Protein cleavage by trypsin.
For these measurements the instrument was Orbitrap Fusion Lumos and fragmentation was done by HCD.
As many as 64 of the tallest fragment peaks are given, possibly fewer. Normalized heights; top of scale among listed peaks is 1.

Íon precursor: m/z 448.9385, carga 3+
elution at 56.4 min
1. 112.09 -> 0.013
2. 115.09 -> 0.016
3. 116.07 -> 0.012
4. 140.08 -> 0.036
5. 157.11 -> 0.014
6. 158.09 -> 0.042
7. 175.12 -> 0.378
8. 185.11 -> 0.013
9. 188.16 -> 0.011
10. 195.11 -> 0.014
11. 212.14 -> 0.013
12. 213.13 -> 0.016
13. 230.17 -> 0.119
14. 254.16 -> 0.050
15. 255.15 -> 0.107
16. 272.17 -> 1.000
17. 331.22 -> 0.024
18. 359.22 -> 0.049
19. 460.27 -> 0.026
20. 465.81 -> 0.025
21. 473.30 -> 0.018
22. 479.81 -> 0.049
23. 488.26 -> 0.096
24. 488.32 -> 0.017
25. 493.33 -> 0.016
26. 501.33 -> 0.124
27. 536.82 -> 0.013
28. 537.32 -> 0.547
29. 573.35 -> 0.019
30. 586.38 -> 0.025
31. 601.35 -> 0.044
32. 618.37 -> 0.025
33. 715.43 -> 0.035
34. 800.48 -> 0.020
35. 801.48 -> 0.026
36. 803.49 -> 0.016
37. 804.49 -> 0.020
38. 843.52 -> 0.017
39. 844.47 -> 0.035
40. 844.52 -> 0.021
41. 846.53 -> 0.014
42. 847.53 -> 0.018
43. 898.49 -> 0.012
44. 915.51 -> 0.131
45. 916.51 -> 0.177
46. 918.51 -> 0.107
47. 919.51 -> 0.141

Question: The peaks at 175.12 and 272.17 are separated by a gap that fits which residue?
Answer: The gap amounts to 97.05; the matching residue is proline (P) at residue mass 97.05.

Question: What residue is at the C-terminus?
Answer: Arginine [R].

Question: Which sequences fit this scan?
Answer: (+229.16)-EELK(+229.16)DPR (prob. 0.98)

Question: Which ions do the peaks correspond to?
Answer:
112.09  immonium R-NH3
157.11  y1-H2O
158.09  y1-NH3
175.12  y1
230.17  whole tag
254.16  y2-H2O
255.15  y2-NH3
272.17  y2
331.22  a1
359.22  b1
460.27  a2
473.30  internal-K(+229.16)D
479.81  b4²⁺
488.26  b2
537.32  b5²⁺
573.35  a3
586.38  internal-LK(+229.16)D
601.35  b3
715.43  internal-ELK(+229.16)D

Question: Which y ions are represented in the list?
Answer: y1 and y2.